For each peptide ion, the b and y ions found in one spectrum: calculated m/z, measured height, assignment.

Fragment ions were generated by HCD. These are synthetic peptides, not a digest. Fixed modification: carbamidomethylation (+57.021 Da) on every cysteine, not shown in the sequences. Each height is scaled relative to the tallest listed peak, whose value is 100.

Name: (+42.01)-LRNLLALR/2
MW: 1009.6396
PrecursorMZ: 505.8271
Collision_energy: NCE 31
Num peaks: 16
175.119 100 y1
288.203 8 y2
312.203 19 b2
326.711 5 b5++
359.240 20 y3
362.229 3 b6++
426.246 7 b3
428.280 5 y7++
472.324 25 y4
539.330 11 b4
585.408 18 y5
652.414 21 b5
699.451 35 y6
723.451 43 b6
836.535 39 b7
855.552 3 y7

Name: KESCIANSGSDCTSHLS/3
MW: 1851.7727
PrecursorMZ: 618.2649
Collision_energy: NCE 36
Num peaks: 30
106.050 14 y1
110.071 63 imm. H
173.092 1 b3++
219.134 13 y2
253.107 2 b4++
258.145 20 b2
309.649 6 b5++
345.177 22 b3
352.655 11 y6++
356.193 48 y3
410.169 5 y7++
443.225 36 y4
445.705 14 b8++
453.685 4 y8++
505.208 72 b4
525.711 3 y10++
544.273 36 y5
618.292 100 b5
689.329 54 b6
704.303 34 y6
803.372 23 b7
819.330 31 y7
890.404 4 b8
906.362 20 y8
947.425 4 b9
963.384 22 y9
1034.457 2 b10
1050.416 12 y10
1149.484 2 b11
1164.459 5 y11

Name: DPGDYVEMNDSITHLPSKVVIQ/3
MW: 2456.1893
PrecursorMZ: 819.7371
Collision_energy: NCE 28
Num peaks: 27
147.076 100 y1
213.087 30 b2
260.160 61 y2
270.108 45 b3
359.229 3 y3
385.135 94 b4
458.297 3 y4
510.814 6 y9++
548.199 67 b5
561.338 9 y10++
647.267 45 b6
718.909 6 y13++
770.477 79 y7
775.930 15 y14++
787.825 12 b14++
841.451 24 y15++
844.367 12 b15++
883.561 12 y8
905.972 58 y16++
955.506 48 y17++
1020.620 9 y9
1037.038 33 y18++
1049.991 9 b19++
1094.551 12 y19++
1099.525 9 b20++
1121.668 6 y10
1123.062 18 y20++

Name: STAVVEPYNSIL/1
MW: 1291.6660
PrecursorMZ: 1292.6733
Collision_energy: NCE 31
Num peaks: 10
245.186 6 y2
260.124 29 b3
359.193 63 b4
458.261 29 b5
587.304 14 b6
684.356 4 b7
706.377 100 y6
835.420 12 y7
847.420 4 b8
1048.495 4 b10

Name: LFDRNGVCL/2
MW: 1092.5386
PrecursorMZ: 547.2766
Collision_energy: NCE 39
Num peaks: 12
132.102 64 y1
261.160 6 b2
292.133 83 y2
376.187 4 b3
532.288 20 b4
646.331 10 b5
703.352 100 b6
718.366 17 y6
802.421 94 b7
833.393 72 y7
962.451 11 b8
980.462 43 y8

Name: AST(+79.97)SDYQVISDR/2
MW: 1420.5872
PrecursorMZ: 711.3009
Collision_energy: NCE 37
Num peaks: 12
159.076 9 b2
175.119 49 y1
290.146 9 y2
340.090 5 b3
377.178 63 y3
440.730 1 y7++
490.262 79 y4
589.330 83 y5
717.389 61 y6
880.452 100 y7
995.479 42 y8
1082.511 46 y9

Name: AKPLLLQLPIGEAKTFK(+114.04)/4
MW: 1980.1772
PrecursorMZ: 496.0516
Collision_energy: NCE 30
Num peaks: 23
200.139 18 b2
261.156 37 y1
318.726 3 b6++
368.873 15 y9+++
382.755 11 b7++
408.224 9 y2
410.276 3 b4
419.227 6 y6++
447.738 5 y7++
504.280 6 y8++
509.272 11 y3
523.360 28 b5
552.806 100 y9++
609.348 15 y10++
636.444 16 b6
637.367 7 y4
708.404 16 y5
764.503 45 b7
837.446 17 y6
877.587 9 b8
894.468 76 y7
1007.552 19 y8
1104.605 10 y9